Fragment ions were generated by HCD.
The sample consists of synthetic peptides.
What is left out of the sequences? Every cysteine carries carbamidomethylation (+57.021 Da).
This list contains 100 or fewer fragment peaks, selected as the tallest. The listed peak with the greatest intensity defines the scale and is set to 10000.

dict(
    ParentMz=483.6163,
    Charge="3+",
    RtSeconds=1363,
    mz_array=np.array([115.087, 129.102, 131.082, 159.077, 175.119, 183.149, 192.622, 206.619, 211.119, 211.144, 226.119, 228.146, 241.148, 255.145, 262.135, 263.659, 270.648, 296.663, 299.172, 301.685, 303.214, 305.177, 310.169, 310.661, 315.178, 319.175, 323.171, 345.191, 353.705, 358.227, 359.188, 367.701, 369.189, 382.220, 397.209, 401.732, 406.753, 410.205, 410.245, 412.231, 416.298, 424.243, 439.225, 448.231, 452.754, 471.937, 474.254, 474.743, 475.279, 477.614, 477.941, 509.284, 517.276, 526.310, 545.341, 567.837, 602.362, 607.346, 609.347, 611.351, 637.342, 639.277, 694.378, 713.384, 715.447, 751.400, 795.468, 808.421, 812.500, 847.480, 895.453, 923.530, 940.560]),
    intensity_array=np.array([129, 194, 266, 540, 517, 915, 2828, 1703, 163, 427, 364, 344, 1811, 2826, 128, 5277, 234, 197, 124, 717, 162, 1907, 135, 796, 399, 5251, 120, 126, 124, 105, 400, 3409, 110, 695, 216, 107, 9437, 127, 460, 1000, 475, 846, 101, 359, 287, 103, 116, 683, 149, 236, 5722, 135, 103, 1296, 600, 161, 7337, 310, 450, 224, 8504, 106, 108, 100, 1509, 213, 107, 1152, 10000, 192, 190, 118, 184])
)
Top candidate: ARSPPQPLGELKR
Reliability: 0.99
Molecular formula: C63H109N21O18 | Calculated monoisotopic mass: 1447.8259 Da | Error: +0.8 ppm | Matched intensity: 77% | Bonds covered: 11 of 12 | Precursor neutral mass: 1447.827 Da | Order taken from the database: A1-R2
Peak labels: 175.12 [y1]; 183.15 [int. PL-28]; 206.62 [b4(2+)]; 211.12 [b2-17]; 211.14 [int. PL]; 226.12 [int. PQ]; 228.15 [b2]; 255.15 [b5(2+)]; 301.69 [y5(2+)]; 303.21 [y2]; 310.17 [b6-18(2+)]; 310.66 [b6-17(2+)]; 315.18 [b3]; 319.18 [b6(2+)]; 323.17 [int. PPQ]; 358.23 [y6(2+)]; 359.19 [b7-17(2+)]; 367.70 [b7(2+)]; 397.21 [int. PLGE]; 406.75 [y7(2+)]; 410.21 [int. SPPQ]; 412.23 [b4]; 416.30 [y3]; 424.24 [b8(2+)]; 452.75 [b9(2+)]; 477.61 [parent-18(3+)]; 477.94 [parent-17(3+)]; 509.28 [b5]; 517.28 [b10(2+)]; 545.34 [y4]; 567.84 [y10(2+)]; 602.36 [y5]; 609.35 [a6]; 611.35 [y11(2+)]; 637.34 [b6]; 715.45 [y6]; 795.47 [y7-17]; 812.50 [y7]; 847.48 [b8]; 923.53 [y8-17]; 940.56 [y8]